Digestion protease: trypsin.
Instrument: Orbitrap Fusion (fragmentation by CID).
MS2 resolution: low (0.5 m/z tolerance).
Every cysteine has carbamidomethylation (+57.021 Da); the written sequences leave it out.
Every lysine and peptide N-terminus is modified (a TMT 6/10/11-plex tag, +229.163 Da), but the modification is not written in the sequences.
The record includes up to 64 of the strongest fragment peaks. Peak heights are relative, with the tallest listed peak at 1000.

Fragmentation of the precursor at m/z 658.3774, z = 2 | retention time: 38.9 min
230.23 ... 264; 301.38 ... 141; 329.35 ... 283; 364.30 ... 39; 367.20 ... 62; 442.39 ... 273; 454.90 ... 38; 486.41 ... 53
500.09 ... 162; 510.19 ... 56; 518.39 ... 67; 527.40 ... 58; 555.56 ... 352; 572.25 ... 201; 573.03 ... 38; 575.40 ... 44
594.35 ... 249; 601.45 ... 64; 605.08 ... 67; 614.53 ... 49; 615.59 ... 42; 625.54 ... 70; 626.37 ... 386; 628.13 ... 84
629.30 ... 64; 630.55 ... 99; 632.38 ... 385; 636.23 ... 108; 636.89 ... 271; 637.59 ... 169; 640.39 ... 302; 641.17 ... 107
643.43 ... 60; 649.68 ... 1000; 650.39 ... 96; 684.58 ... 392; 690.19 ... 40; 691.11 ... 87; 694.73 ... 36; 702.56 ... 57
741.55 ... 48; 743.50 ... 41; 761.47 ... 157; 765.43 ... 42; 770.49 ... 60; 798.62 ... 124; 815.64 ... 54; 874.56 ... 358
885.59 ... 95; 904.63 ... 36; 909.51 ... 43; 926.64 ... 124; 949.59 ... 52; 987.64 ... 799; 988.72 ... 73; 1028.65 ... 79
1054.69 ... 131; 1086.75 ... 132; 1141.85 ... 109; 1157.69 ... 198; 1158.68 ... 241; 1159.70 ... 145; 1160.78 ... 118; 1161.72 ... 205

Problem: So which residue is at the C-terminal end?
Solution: Arginine, R.

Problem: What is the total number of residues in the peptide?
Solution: Residue count: 9.

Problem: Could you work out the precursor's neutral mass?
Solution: The calculation (m/z − 1.00728) × 2 returns 1314.740 Da.

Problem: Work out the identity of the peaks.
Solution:
518.39  y4
632.38  y5 +N
761.47  y6 +E
874.56  y7 +L
987.64  y8 +L
329.35  b1 +V
442.39  b2 +L
555.56  b3 +L
684.58  b4 +E
798.62  b5 +N
926.64  b6 +Q
1054.69  b7 +Q
1141.85  b8 +S
614.53  y5-H2O
743.50  y6-H2O
301.38  a1
649.68  prec-H2O^2+
988.72  y8 M+1

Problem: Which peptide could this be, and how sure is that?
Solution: VLLENQQSR [99%]